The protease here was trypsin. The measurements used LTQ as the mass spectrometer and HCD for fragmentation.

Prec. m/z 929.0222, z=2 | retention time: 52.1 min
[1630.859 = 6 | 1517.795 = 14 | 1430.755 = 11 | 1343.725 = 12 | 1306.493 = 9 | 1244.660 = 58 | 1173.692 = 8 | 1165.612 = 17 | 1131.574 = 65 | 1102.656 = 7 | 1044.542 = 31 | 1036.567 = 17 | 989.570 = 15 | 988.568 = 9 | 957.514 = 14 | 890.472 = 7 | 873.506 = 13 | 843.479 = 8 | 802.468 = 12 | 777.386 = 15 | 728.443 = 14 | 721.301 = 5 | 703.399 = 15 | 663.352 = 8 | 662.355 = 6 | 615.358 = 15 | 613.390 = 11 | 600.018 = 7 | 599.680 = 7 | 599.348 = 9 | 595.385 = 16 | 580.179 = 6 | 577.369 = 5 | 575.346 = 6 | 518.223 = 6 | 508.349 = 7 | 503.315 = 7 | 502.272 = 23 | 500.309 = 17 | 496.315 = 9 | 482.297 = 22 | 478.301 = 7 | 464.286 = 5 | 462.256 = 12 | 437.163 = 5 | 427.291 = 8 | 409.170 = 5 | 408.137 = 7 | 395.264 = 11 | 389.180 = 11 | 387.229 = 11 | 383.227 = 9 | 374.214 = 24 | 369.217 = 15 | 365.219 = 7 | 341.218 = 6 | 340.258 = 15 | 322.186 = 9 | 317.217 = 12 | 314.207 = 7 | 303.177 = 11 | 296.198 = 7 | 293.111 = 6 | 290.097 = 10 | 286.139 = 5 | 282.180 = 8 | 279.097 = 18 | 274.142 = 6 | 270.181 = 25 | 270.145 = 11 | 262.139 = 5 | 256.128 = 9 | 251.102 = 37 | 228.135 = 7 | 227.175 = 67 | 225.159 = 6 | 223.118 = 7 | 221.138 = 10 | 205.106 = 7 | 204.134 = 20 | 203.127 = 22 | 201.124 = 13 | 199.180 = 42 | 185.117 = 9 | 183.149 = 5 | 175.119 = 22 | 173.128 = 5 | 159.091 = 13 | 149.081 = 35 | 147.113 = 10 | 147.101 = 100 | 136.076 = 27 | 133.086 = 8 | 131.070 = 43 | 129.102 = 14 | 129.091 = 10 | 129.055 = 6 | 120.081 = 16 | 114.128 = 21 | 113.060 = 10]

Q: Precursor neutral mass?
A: It comes to 1856.030 Da, via (m/z − 1.00728) × 2.

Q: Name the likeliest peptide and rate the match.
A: LILSSVLSSNDLLQAQR
ID confidence: 99%
Also possible: n/a

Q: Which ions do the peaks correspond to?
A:
227.175 b2
1131.574 y10
1244.660 y11
199.180 a2
1044.542 y9
374.214 y3
502.272 y4
175.119 y1
595.385 b6-H2O
340.258 b3
615.358 y5
1517.795 y14
957.514 y8
728.443 y6
1343.725 y12
613.390 b6
1430.755 y13
303.177 y2
496.315 b5-H2O
427.291 b4
296.198 internal ILS-H2O
314.207 internal ILS
1630.859 y15